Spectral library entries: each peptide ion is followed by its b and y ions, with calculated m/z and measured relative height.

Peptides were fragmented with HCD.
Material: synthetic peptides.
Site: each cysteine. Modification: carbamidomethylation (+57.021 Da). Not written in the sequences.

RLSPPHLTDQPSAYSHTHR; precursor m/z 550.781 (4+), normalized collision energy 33
  175.119(18) y1
  207.116(6) y3 2+
  227.642(6) b4 2+
  275.646(10) y4 2+
  276.169(8) b5 2+
  312.178(5) y2
  319.162(10) y5 2+
  344.698(56) b6 2+
  357.224(23) b3
  400.694(6) y6 2+
  401.240(15) b7 2+
  413.226(20) y3
  454.277(6) b4
  509.277(27) b9 2+
  528.255(24) y9 2+
  550.284(100) y4
  550.597(15) y14 3+
  550.946(23) b15 3+
  573.307(48) b10 2+
  637.316(38) y5
  649.797(5) y11 2+
  688.389(20) b6
  700.321(19) y12 2+
  700.868(13) b13 2+
  756.863(5) y13 2+
  782.399(9) b14 2+
  800.380(16) y6
  825.393(8) y14 2+
  871.417(15) y7
  958.449(11) y8
  1055.502(20) y9

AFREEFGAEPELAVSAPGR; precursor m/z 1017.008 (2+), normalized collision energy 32
  175.119(17) y1
  219.113(5) b2
  329.193(29) y3
  375.214(14) b3
  400.230(15) y4
  487.262(13) y5
  498.777(4) y10 2+
  504.257(10) b4
  519.238(3) b9 2+
  586.331(7) y6
  632.286(7) b11 2+
  633.299(24) b5
  657.368(7) y7
  688.828(9) b12 2+
  724.346(9) b13 2+
  770.452(32) y8
  780.367(5) b6
  817.396(4) b15 2+
  837.389(4) b7
  907.955(8) y17 2+
  908.426(15) b8
  981.489(5) y18 2+
  996.547(100) y10
  1037.469(67) b9
  1125.590(17) y11
  1196.627(8) y12
  1253.648(30) y13
  1263.564(23) b11
  1376.648(8) b12
  1400.717(30) y14
  1447.685(11) b13
  1529.759(13) y15
  1546.754(11) b14
  1633.786(4) b15
  1658.802(16) y16
  1704.823(19) b16

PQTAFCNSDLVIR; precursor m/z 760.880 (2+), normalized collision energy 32
  175.119(25) y1
  226.119(100) b2
  288.203(17) y2
  327.166(39) b3
  387.271(10) y3
  398.203(19) b4
  488.748(3) y8 2+
  500.355(31) y4
  545.272(5) b5
  562.282(4) y9 2+
  615.382(6) y5
  648.324(2) y11 2+
  702.414(14) y6
  705.302(1) b6
  712.354(2) y12 2+
  816.457(26) y7
  819.345(2) b7
  976.488(56) y8
  1021.404(4) b9
  1123.556(62) y9
  1194.594(49) y10
  1233.557(2) b11
  1295.641(94) y11
  1423.700(9) y12

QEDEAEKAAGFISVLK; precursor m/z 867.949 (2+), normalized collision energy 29
  147.113(38) y1
  258.108(20) b2
  260.197(69) y2
  359.265(8) y3
  373.135(7) b3
  446.297(45) y4
  502.178(20) b4
  517.324(6) y10 2+
  559.381(15) y5
  573.215(18) b5
  588.762(8) b11 2+
  617.364(7) y12 2+
  645.304(8) b12 2+
  681.885(30) y13 2+
  688.820(14) b13 2+
  702.258(21) b6
  706.450(8) y6
  739.398(51) y14 2+
  763.471(44) y7
  803.920(21) y15 2+
  830.353(6) b7
  834.508(54) y8
  901.390(16) b8
  905.545(100) y9
  972.427(16) b9
  1033.641(57) y10
  1162.683(41) y11
  1233.720(31) y12
  1289.601(14) b12
  1362.763(15) y13
  1475.701(8) b14
  1477.790(22) y14